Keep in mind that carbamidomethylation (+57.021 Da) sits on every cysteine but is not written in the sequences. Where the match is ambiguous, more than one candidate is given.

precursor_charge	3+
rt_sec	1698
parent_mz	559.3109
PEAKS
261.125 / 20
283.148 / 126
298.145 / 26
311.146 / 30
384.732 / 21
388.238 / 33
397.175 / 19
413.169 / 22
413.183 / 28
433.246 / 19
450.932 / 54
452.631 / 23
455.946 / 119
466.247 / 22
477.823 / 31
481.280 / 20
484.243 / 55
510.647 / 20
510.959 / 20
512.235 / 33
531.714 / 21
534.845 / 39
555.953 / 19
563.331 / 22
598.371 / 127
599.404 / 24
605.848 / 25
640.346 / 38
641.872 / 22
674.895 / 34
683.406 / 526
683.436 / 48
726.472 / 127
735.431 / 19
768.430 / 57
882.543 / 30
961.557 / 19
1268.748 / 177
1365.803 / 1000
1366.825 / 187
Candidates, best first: {"FYPAEDVKKPLVNR": "highly likely"}
Molecular formula: C78H122N20O21
Monoisotopic mass: 1674.9093 Da
Precursor error: +0.9 ppm
Intensity explained: 68%
Bond coverage: 5 of 13
Observed mass: 1674.911 Da
Order not fixed by the main ion series: F1-Y2, A4-K8, P10-L11, V12-R14
Identified fragments: int. YP (261.125), a2 (283.148), int. PAE (298.145), b2 (311.146), y3 (388.238), int. PAED (413.169), y5 (598.371), y12-NH3(2+) (674.895), y12(2+) (683.406), y6 (726.472), y11 (1268.748), y12 (1365.803)

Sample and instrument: In terms of species, the sample is from Arabidopsis thaliana. Proteolysis was carried out with trypsin. Spectra were acquired by CID fragmentation; the instrument was timsTOF Pro.